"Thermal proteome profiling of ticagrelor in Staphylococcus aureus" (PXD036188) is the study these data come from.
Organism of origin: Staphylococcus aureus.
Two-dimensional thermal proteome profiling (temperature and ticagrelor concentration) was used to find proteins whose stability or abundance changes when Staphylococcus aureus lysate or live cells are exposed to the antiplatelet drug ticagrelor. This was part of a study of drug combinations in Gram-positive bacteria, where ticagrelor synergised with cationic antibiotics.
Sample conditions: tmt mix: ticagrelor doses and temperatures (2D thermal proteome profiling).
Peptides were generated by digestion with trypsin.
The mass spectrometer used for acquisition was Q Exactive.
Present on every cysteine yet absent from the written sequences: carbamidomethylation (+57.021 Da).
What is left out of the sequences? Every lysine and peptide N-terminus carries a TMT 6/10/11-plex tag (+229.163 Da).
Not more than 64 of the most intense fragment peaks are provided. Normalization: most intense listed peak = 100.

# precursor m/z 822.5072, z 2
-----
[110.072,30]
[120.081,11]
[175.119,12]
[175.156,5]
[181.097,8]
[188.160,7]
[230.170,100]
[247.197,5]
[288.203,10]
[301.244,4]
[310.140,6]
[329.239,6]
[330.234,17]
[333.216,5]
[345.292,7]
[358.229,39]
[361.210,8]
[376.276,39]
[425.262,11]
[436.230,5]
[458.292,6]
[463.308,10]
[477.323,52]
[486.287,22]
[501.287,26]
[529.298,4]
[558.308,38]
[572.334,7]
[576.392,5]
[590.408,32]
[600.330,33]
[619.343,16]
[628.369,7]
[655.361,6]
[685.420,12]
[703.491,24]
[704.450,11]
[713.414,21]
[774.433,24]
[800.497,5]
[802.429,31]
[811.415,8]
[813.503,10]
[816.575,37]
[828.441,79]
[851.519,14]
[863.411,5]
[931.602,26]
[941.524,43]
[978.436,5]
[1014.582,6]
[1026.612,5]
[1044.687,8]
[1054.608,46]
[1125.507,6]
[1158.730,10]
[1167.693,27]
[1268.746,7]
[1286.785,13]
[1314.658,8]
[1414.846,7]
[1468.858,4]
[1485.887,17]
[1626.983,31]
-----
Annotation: {"tag ion": 230.170, "b(5)": 828.441, "y(2)": 477.323, "b(7)": 1054.608, "b(6)": 941.524, "b(1)": 358.229, "y(1)": 376.276, "y(5)": 816.575, "b(3)": 600.330, "y(3)": 590.408, "b(8)": 1167.693, "y(6)": 931.602, "y(4)": 703.491, "b(2)": 486.287, "b(4)": 713.414, "a(1)": 330.234, "y(9)": 1286.785, "a(4)": 685.420, "y(8)": 1158.730, "parent-H2O 2+": 813.503, "y(7)": 1044.687, "b(5)-NH3": 811.415, "b(9)": 1268.746, "a(3)": 572.334, "a(2)": 458.292, "a(7)": 1026.612}
Plausible peptides:
- QQNIDLLITK (confidence 0.99)
PTMs: only the fixed ones | Theoretical neutral mass: 1643.0024 Da | Precursor error: -1.5 ppm | Bonds covered: 9 of 9 | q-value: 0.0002 | Precursor neutral mass: 1643.000 Da